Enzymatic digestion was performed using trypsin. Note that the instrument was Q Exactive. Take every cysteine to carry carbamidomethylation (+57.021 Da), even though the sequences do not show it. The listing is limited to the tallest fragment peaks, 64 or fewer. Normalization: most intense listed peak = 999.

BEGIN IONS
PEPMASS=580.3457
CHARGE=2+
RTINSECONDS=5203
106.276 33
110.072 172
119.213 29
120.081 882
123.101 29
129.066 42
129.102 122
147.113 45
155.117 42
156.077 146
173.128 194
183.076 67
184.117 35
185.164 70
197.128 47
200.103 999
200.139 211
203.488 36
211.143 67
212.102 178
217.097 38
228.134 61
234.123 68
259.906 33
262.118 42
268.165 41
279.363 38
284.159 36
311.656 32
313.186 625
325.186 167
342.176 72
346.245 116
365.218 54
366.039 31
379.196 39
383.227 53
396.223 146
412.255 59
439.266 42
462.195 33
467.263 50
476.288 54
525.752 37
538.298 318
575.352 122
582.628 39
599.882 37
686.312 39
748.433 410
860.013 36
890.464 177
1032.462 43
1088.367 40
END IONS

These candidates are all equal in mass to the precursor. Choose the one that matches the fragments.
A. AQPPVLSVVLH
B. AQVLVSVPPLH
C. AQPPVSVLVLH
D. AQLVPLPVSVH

D
Matched b and y ions by option: 2 for A, 5 for B, 2 for C and 7 for D.

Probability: 0.99
Assigned peaks:
110.072	imm. H
156.077	y1
183.076	b2-NH3
197.128	internal-VP
200.103	b2
211.143	internal-PL
284.159	internal-PVS
313.186	b3
342.176	y3
383.227	internal-PVSV
412.255	b4
538.298	y5
748.433	y7